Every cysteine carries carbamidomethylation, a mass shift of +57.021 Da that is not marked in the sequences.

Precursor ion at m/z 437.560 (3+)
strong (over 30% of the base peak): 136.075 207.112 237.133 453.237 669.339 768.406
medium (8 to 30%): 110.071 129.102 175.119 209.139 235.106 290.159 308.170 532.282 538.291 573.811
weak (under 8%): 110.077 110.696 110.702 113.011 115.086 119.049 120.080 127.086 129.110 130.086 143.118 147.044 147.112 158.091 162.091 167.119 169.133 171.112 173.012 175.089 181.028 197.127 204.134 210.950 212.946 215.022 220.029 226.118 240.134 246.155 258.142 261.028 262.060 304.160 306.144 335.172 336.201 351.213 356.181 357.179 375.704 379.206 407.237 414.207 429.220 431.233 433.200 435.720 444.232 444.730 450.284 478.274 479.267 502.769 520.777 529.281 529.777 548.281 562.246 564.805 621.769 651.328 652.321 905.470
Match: YAAVHVHTNAAR picked at isotope +1
Confidence in the match: favoured
Other candidates: none close
Precursor neutral mass: 1309.658 Da (M+1 peak)
Explained peaks:
m/z 110.071: imm H
m/z 136.075: imm Y
m/z 143.118: internal AV-CO
m/z 158.091: y1-NH3
m/z 171.112: internal AV
m/z 175.119: y1
m/z 207.112: a2
m/z 209.139: internal VH-CO
m/z 235.106: b2
m/z 237.133: internal VH
m/z 246.155: y2
m/z 306.144: b3
m/z 308.170: internal AVH
m/z 335.172: y6++
m/z 336.201: internal VHV
m/z 375.704: y7-H2O++
m/z 379.206: internal AAVH
m/z 407.237: internal AVHV
m/z 414.207: y4-NH3
m/z 431.233: y4
m/z 444.232: y8-H2O++
m/z 444.730: y8-NH3++
m/z 453.237: y8++
m/z 502.769: y9++
m/z 529.281: y10-H2O++
m/z 529.777: y10-NH3++
m/z 532.282: y5
m/z 538.291: y10++
m/z 564.805: y11-H2O++
m/z 573.811: y11++
m/z 651.328: y6-H2O
m/z 652.321: y6-NH3
m/z 669.339: y6
m/z 768.406: y7
m/z 905.470: y8

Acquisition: The material is from Homo sapiens. Proteolysis: trypsin. The fragmentation method was HCD.